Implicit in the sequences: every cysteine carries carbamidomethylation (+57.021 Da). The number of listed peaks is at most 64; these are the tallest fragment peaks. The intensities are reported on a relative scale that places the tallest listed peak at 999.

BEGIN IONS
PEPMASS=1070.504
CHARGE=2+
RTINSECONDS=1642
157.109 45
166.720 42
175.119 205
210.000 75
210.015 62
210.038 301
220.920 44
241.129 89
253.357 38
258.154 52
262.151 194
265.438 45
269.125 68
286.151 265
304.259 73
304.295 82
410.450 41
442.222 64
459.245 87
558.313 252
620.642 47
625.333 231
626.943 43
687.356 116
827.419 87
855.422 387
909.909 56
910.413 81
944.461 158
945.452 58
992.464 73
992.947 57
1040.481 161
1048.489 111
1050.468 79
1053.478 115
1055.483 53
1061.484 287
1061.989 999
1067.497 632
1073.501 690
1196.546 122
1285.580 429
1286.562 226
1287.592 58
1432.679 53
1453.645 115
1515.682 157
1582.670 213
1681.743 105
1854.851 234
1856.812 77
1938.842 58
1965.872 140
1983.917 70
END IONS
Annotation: y1 175.12, y3 459.25, y4 558.31, y5 687.36, y7 944.46, y8 1073.50, y10 1285.58, y12 1515.68, y15 1854.85, y16 1983.92, y16^2 992.46, b2 286.15, b5 625.33, b7 855.42, b9 1067.50, b10 1196.55, b12 1453.65, b13 1582.67, b14 1681.74, b15^2 909.91, b16 1965.87, y1-H2O 157.11, y3-NH3 442.22, y8-H2O 1055.48, b2-NH3 269.13, b9-NH3 1050.47, a2 258.15, parent-H2O^2 1061.48, parent-NH3^2 1061.99, b15^2 isotope 910.41
Putative peptide: REPLETEPDEQEEVHFR [0.99]
Modified residues: none
Elemental formula: C91H138N26O34
Calculated monoisotopic mass: 2138.9869 Da
Cleavages seen: 11 of 16
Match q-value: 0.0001
Protein match: Dense granule protein 7 (GRA7, O00933)
Precursor neutral mass: 2138.993 Da
Residues whose order the peaks leave open: P3-E5, T6-E7, P8-D9, Q11-E12

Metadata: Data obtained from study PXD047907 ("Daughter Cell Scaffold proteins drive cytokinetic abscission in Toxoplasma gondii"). Sample source (organism): Toxoplasma gondii GT1. Conditions of this sample: material: tachyzoites. The digestion used trypsin. Mass spectrometer: Q Exactive.